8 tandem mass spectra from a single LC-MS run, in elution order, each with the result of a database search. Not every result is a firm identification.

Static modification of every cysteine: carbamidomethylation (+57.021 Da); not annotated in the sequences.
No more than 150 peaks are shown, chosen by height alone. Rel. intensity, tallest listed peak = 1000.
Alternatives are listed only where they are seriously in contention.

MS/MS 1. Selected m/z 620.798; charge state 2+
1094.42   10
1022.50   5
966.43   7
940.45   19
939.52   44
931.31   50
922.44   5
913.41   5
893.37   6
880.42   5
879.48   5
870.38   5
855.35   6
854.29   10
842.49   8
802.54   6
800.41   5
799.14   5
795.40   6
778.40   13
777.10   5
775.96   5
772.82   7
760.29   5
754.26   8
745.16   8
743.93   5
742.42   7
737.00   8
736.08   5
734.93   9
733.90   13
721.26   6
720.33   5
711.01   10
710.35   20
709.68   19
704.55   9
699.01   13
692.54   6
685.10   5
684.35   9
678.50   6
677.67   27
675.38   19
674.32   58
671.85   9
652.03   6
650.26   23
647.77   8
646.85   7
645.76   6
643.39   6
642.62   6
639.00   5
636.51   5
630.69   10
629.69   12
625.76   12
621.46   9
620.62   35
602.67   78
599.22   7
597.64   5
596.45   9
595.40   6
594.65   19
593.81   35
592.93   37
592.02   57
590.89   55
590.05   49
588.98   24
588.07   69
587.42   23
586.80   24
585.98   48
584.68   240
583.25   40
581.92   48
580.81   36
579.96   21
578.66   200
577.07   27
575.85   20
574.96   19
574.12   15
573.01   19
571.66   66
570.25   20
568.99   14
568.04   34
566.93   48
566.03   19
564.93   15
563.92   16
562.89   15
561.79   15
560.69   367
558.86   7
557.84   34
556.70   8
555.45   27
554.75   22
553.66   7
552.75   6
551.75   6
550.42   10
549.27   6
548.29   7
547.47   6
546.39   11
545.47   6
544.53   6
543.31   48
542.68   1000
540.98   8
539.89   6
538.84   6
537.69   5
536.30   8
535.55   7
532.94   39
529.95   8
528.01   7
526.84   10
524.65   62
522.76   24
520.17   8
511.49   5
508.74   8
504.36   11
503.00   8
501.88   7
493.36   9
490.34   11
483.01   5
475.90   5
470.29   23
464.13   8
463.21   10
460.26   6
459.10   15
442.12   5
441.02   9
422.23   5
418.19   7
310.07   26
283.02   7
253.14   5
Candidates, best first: no confident match

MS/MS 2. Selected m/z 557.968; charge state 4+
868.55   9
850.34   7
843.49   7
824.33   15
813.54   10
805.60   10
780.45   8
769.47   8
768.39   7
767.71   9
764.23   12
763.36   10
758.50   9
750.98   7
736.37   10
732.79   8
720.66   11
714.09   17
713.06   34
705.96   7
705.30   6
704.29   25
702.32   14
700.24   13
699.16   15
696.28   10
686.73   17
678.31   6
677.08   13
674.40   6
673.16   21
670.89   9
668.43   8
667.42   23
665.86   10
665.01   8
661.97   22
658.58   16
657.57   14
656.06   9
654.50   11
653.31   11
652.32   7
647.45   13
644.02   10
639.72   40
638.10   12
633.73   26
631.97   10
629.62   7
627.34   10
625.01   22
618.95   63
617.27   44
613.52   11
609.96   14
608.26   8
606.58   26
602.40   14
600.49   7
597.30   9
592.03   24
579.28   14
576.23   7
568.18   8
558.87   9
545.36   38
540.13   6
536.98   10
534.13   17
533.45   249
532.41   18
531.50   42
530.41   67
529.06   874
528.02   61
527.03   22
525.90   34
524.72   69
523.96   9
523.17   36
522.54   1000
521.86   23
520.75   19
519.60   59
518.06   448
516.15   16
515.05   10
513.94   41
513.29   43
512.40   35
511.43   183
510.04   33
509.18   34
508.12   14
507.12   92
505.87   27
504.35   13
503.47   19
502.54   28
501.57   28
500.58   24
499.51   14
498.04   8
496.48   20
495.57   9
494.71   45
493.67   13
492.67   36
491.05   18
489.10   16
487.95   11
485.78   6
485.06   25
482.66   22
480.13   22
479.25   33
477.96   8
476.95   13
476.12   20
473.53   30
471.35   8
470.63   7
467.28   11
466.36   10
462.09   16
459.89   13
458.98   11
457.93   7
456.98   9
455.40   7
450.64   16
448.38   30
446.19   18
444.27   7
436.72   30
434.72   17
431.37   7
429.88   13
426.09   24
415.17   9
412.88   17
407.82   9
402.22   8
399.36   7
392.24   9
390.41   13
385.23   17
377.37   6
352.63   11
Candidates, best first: unknown

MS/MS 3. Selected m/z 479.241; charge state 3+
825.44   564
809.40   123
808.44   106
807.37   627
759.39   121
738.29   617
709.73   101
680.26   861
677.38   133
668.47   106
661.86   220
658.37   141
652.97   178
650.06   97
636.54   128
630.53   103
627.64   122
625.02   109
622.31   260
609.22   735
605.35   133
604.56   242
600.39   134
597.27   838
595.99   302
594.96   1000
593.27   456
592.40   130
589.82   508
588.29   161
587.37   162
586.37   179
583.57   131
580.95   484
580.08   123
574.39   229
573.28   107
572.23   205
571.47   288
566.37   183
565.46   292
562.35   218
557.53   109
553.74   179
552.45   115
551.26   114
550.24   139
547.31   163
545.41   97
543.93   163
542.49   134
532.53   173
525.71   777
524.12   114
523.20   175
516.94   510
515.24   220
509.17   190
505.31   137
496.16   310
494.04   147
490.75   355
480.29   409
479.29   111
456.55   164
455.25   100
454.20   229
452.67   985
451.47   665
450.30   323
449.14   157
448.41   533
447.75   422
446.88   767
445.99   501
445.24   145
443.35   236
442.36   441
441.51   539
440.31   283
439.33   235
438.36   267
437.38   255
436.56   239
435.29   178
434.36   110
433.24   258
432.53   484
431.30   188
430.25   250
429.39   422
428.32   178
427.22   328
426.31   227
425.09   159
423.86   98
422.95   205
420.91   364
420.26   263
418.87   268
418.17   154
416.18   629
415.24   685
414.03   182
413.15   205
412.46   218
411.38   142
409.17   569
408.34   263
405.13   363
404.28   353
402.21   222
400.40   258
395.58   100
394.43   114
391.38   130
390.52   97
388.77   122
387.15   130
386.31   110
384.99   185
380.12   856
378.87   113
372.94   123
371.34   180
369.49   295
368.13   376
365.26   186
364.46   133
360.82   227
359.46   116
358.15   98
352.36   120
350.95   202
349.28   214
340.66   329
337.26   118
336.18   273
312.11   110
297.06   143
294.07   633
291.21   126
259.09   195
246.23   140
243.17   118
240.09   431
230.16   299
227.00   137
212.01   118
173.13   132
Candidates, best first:
  EQQKLESIADM[Oxidation]K (99%)
Modified residues: oxidation on M11
Monoisotopic mass: 1434.7024 Da
Matched intensity: 12%
Annotated peaks: 294.07 y2 | 340.66 y6^2 | 378.87 b6^2 | 405.13 y7^2 | 409.17 y3 | 525.71 y9^2 | 589.82 y10^2 | 593.27 y5 | 680.26 y6 | 809.40 y7

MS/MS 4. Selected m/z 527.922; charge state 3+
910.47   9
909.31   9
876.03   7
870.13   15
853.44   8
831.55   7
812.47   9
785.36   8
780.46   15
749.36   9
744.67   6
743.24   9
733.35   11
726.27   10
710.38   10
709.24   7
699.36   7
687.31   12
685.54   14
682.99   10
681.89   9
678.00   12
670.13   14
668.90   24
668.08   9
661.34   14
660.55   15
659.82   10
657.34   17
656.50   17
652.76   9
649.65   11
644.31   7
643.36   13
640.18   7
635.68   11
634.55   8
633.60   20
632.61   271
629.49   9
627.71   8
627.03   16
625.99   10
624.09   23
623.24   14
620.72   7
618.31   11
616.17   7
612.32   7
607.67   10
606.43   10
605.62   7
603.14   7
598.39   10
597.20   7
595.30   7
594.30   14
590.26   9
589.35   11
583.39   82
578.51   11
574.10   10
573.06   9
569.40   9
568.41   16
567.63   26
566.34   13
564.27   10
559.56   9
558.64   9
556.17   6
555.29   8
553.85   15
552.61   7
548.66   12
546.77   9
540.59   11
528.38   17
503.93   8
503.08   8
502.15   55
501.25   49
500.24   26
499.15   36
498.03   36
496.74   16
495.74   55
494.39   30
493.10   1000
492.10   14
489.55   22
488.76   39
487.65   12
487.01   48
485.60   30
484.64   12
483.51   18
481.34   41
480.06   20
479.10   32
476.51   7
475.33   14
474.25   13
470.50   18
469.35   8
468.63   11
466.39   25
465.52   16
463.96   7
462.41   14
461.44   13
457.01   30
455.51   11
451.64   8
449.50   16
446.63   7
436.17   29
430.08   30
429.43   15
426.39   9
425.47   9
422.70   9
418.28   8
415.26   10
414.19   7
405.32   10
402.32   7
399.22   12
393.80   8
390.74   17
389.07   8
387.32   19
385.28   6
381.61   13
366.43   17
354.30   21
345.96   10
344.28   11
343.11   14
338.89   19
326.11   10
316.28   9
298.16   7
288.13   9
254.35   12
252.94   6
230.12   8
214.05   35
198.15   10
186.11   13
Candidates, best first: none found

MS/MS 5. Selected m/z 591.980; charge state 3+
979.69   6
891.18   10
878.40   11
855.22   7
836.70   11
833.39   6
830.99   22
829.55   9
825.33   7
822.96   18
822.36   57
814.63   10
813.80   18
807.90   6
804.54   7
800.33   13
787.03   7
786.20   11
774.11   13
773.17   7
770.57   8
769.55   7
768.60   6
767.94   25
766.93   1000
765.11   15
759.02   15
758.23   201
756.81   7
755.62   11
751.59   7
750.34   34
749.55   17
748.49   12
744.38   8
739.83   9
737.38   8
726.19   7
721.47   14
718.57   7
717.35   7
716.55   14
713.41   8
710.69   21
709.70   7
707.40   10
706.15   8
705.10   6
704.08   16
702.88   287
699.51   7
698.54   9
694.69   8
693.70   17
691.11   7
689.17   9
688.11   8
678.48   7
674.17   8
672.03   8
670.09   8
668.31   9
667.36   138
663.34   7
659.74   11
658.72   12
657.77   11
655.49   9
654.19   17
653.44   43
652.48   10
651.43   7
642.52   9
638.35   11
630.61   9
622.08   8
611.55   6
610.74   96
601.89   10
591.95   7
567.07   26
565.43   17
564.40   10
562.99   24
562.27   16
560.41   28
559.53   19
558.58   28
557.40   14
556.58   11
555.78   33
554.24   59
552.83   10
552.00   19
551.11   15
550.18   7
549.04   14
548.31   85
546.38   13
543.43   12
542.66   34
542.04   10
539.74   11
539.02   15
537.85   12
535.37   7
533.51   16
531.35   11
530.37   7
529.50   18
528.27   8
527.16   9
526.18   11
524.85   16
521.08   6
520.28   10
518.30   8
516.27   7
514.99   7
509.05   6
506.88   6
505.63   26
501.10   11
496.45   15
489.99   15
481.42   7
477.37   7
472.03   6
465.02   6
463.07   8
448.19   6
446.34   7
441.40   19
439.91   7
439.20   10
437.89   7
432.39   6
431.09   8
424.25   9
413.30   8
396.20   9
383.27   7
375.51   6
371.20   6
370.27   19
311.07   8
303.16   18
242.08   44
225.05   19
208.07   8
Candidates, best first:
  LQQALTQLQSACEKR (99%)
Modified residues: only the fixed ones
Monoisotopic mass: 1772.9203 Da
Matched intensity: 53%
Annotated peaks: 242.08 b2 | 554.24 b5 | 560.41 y9^2 | 610.74 y10^2 | 667.36 y11^2 | 702.88 y12^2 | 750.34 y6 | 758.23 y13-H2O^2 or y13-NH3^2 | 766.93 y13^2 | 830.99 y14^2

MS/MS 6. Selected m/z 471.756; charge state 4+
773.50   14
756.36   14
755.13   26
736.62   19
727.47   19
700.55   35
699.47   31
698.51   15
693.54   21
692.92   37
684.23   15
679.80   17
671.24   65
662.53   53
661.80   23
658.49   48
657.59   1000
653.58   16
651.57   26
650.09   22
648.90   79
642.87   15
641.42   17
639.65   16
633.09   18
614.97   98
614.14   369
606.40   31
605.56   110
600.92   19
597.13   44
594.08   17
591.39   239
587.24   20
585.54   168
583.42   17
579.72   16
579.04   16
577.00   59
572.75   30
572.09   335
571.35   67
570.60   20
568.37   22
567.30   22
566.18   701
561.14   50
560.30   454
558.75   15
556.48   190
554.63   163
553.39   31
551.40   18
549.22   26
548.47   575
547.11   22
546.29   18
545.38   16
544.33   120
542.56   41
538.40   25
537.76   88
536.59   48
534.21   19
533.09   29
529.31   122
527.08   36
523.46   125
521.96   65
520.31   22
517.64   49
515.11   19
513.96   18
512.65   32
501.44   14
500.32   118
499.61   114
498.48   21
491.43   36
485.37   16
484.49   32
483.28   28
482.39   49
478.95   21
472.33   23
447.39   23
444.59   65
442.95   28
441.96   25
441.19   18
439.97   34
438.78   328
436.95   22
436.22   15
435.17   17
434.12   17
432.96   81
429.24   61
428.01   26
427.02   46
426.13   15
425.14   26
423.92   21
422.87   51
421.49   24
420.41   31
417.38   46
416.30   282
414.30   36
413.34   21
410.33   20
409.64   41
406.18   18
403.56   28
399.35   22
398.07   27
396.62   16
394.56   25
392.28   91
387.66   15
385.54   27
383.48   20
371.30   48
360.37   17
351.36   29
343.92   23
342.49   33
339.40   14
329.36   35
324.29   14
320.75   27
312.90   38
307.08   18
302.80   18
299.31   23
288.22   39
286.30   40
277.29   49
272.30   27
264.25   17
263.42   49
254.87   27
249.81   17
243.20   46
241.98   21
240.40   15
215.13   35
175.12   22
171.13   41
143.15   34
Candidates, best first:
  GLQNSASDLRGQLQQLR (99%)
Modified residues: none
Monoisotopic mass: 1882.9973 Da
Matched intensity: 35%
Annotated peaks: 171.13 b2 | 175.12 y1 | 288.22 y2 | 299.31 b3 | 413.34 b4 | 416.30 y3 | 417.38 y3 iso1 | 438.78 y11^3 | 499.61 y8^2 | 500.32 b5 | 501.44 b5 iso1 | 529.31 y14^3 | 544.33 y4 | 545.38 y4 iso1 | 556.48 y9^2 | 571.35 b6 | 572.09 y15^3 | 605.56 b12-H2O^2 or y10-NH3^2 | 614.14 y10^2 | 657.59 y11^2 or y5

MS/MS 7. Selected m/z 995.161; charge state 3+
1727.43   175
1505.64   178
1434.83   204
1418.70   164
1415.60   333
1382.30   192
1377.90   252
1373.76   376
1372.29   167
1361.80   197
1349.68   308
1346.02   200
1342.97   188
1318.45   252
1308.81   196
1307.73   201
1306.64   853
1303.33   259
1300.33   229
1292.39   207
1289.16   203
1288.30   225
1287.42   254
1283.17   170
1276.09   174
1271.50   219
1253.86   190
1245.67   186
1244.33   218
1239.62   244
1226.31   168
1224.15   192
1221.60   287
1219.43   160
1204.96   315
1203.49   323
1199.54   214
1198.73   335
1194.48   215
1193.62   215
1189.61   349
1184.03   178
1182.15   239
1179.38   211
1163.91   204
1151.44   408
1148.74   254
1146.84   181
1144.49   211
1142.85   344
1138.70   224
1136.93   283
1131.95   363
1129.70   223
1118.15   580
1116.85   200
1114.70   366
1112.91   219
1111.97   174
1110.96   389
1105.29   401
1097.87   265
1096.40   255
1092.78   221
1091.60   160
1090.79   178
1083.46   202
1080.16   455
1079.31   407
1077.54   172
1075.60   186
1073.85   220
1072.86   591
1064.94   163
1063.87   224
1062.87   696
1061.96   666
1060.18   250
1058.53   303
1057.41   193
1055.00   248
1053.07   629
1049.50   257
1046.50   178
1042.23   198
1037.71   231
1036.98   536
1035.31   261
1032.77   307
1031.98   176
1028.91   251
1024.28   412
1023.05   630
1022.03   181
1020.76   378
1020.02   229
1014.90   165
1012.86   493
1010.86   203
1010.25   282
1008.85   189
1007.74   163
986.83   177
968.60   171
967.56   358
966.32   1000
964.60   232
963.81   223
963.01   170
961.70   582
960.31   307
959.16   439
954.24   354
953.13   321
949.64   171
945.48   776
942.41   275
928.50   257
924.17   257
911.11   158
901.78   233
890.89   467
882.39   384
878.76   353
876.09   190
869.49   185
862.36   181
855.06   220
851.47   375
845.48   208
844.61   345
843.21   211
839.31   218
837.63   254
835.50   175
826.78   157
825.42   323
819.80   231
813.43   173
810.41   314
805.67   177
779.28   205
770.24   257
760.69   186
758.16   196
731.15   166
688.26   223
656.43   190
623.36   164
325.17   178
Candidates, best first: no reliable match

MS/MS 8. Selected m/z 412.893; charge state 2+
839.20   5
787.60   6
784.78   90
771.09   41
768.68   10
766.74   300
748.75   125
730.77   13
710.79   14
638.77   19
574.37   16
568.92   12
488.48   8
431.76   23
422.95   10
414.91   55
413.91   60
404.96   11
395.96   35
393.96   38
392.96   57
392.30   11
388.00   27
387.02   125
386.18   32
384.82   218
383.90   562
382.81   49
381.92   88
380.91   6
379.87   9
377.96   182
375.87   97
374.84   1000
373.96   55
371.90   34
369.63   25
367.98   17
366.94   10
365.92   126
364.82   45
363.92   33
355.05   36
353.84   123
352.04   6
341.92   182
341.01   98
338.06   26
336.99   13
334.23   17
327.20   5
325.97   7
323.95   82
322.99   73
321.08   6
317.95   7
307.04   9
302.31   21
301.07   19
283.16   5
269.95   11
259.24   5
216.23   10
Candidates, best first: no reliable match

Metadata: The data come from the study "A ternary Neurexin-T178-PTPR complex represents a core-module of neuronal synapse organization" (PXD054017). Organisms in this study: Mus musculus and Rattus norvegicus. The sample: material: brain membrane fraction; treatment: affinity purification with anti-NRX1A; method: Orbitrap Elite, CID top10. The sample was digested using trypsin. The spectra were recorded with CID fragmentation. Fragment tolerance: 0.5 m/z.